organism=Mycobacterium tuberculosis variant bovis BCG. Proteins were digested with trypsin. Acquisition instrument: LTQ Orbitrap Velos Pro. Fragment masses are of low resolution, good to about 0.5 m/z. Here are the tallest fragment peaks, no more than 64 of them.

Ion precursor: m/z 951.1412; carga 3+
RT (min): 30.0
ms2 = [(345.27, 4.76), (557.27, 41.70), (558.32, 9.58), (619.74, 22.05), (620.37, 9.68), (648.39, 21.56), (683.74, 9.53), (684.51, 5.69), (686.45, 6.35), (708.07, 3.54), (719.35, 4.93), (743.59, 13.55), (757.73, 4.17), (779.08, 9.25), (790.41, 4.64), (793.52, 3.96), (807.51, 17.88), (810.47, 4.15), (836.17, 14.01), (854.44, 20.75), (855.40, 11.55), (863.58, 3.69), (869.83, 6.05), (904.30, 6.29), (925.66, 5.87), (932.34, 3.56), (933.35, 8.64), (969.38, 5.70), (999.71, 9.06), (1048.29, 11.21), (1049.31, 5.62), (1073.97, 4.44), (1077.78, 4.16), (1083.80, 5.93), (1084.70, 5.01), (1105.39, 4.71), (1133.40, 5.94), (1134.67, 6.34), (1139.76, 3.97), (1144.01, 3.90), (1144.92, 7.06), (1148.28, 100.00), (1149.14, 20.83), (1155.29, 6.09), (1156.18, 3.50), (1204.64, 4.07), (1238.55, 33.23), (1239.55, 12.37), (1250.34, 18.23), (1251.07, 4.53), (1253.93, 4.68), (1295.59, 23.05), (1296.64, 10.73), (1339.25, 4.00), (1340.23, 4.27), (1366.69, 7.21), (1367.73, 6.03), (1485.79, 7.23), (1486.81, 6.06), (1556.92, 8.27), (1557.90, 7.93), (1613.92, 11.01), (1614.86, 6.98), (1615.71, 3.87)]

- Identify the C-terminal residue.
  Arginine (R)

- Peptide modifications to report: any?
  Negative.

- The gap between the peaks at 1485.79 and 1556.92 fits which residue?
  Spacing 71.13 -> alanine (A), residue mass 71.04.

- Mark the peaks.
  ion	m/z
y3	345.27
y5	557.27
y6	686.45
y8	854.44
y9	969.38
y12	1238.55
y12++	619.74
y13	1295.59
y13++	648.39
y14	1366.69
y14++	683.74
y23++	1144.01
y25++	1250.34
b15	1485.79
b15++	743.59
b16	1556.92
b16++	779.08
b17	1613.92
b17++	807.51
b21++	999.71
b22++	1048.29
b24++	1148.28
b28++	1339.25
b20-H2O++ or b20-NH3++	933.35
y5 isotope	558.32
y8 isotope	855.40
y12 isotope	1239.55
y13 isotope	1296.64
y14 isotope	1367.73
b15 isotope	1486.81
b16 isotope	1557.90
b17 isotope	1614.86

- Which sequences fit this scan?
  AAPIPDPAKPDELAVAGPGDDPAEPDGIR
Match confidence: secure, 99%
Lower-ranked matches: n/a

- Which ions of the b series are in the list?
  b15, b16, b17, b21, b22, b24 and b28.

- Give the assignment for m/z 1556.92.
  The peak at m/z 1556.92 is the ion b16, which here means the first 16 residues (AAPIPDPAKPDELAVA), charge 1+.

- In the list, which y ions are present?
  y3, y5, y6, y8, y9, y12, y13, y14, y23 and y25.

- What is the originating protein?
  Phosphatidylglycerol--prolipoprotein diacylglyceryl transferase (lgt, P9WK93), residues 420 to 448.